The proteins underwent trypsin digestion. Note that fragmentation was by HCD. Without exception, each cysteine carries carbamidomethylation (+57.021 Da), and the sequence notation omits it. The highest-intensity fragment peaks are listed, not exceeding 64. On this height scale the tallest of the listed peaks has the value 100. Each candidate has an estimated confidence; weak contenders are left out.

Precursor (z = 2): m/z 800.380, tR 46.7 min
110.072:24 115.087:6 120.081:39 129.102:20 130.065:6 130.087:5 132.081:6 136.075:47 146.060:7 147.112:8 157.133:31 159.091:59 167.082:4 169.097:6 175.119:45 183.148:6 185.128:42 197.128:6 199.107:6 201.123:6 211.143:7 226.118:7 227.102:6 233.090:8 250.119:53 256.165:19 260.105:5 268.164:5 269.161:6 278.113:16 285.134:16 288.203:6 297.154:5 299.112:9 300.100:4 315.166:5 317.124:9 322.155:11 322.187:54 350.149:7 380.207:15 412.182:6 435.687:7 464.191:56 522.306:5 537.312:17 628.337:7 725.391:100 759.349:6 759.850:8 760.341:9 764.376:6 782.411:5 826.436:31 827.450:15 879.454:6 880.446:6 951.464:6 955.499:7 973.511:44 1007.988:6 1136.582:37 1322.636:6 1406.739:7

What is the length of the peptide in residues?
The peptide has 12 residues.

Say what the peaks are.
175.12 = y1 +R | 628.34 = y5 | 725.39 = y6 +P | 826.44 = y7 +T | 973.51 = y8 +F | 1136.58 = y9 +Y | 1322.64 = y10 +W | 278.11 = b2 +NY | 464.19 = b3 +W | 955.50 = y8-H2O | 260.11 = b2-H2O | 250.12 = a2 | 199.11 = int(TP) | 322.16 = int(YW-CO) | 350.15 = int(YW) | 120.08 = Imm-F | 136.08 = Imm-Y | 159.09 = Imm-W

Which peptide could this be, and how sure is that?
1) NYWYFTPPNLER	0.99

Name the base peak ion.
m/z: 725.391 | Ion: y6 | Description: the last 6 residues (PPNLER), charge 1+

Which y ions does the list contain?
y1, y5, y6, y7, y8, y9 and y10.

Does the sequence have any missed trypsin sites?
Missed sites: 0.